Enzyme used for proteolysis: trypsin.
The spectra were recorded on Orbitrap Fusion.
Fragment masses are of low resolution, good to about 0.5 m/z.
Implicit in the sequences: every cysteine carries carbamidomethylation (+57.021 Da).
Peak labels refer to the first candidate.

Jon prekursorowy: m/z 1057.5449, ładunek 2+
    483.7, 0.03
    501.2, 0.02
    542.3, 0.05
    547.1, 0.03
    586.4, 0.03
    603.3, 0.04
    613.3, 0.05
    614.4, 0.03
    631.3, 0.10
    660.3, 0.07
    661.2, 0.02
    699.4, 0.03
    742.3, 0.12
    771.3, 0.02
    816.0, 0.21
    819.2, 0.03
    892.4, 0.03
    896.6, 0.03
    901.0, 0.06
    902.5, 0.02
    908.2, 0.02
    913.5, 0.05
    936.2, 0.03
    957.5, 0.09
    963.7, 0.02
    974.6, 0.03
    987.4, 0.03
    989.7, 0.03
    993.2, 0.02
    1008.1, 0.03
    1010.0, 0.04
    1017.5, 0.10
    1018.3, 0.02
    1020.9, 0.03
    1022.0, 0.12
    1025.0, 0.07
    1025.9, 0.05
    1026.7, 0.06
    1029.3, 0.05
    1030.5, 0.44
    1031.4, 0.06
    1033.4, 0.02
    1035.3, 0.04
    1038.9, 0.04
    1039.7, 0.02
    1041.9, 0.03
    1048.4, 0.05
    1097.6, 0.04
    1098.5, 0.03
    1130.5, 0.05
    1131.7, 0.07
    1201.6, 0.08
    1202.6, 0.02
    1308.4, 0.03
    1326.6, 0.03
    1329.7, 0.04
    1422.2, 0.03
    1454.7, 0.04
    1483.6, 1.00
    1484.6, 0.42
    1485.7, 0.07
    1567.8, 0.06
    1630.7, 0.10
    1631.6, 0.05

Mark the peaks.
547.1 = y(4), 660.3 = y(5) +I, 902.5 = y(7) +LE, 1017.5 = y(8) +D, 1130.5 = y(9) +L, 1201.6 = y(10) +A, 1329.7 = y(11) +Q, 1483.6 = y(13) +PG, 742.3 = y(13) 2+, 1630.7 = y(14) +F, 816.0 = y(14) 2+, 901.0 = y(16) 2+ +GL, 957.5 = y(17) 2+ +L, 1022.0 = y(18) 2+ +E, 631.3 = b(6), 913.5 = b(9) +PGQ, 1097.6 = b(11) +AL, 1454.7 = b(14) +DLE, 1567.8 = b(15) +I, 771.3 = y(6)-H2O, 613.3 = b(6)-H2O, 603.3 = a(6), 1048.4 = parent-H2O 2+, 661.2 = y(5) isotope, 1018.3 = y(8) isotope, 1098.5 = b(11) isotope, 1202.6 = y(10) isotope, 1484.6 = y(13) isotope, 1631.6 = y(14) isotope

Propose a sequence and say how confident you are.
AELGLFPGQALDLEIEQDR
Certainty: secure, 99%
Other contenders: none close

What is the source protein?
SpoVT-AbrB domain-containing protein (B2M23_05270, A0AAC9QSY8), residues 21 to 39.

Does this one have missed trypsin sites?
No site was missed.